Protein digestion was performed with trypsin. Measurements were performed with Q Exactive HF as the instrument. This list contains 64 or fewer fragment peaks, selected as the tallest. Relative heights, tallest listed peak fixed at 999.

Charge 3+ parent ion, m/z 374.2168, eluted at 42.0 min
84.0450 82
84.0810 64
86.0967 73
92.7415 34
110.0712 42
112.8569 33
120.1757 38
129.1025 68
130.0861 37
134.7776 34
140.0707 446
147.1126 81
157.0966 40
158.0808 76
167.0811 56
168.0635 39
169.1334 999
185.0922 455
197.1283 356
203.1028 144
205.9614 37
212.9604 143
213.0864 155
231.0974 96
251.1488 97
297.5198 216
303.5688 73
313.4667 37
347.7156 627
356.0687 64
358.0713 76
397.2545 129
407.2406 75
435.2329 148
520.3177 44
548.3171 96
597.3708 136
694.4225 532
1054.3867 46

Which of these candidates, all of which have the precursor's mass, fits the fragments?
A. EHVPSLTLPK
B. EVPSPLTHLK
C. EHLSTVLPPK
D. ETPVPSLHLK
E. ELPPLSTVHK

D; ETPVPSLHLK.

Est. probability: 0.99
Marked peaks:
347.7156: y6++
694.4225: y6
297.5198: y8+++
213.0864: b2-H2O
435.2329: int(PSLH)
203.1028: a2
597.3708: y5
397.2545: y3
231.0974: b2
548.3171: int(PSLHL)
84.0450: immonium E-H2O
147.1126: y1
86.0967: immonium L/I
129.1025: y1-H2O
84.0810: immonium K-NH3
110.0712: immonium H
130.0861: y1-NH3